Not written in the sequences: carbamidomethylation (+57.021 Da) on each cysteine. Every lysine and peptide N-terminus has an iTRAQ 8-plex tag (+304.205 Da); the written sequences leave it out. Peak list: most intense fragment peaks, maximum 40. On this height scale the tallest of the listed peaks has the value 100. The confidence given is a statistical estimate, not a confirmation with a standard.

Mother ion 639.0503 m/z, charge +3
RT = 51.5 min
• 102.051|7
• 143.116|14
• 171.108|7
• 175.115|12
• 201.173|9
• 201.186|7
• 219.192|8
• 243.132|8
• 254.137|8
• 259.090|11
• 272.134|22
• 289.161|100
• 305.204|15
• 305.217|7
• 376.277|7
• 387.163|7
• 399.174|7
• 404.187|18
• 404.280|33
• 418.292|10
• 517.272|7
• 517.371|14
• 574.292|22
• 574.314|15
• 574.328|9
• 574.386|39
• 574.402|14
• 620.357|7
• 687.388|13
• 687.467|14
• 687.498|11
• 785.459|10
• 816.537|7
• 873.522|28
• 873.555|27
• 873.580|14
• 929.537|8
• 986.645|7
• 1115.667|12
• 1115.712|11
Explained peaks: y2 +NR at 289.16; y3 +N(deam) at 404.19; y4 +I at 517.27; y5 +G at 574.29; b1 +V at 404.28; b2 +L at 517.37; b3 +G at 574.39; b4 +I at 687.47; b6 +EG at 873.52; b8 +IE at 1115.67; y2-NH3 at 272.13; y3-NH3 at 387.16; internal IE at 243.13
First choice: VLGIEGIELIGIN(deam)NR
Confidence in the match: 0.99
Modified residues: deamidation on N13; Theoretical neutral mass: 1914.1093 Da; Precursor error: +10.3 ppm; Cleavages seen: 10 of 14; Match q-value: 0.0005

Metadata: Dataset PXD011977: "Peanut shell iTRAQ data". The sample material stems from Arachis hypogaea. Sample conditions: run type: fraction series; material: shell; extract: high-pH reversed-phase peptide fraction; itraq channels: mixed treatment conditions. Protease used: trypsin. Instrument: TripleTOF 5600.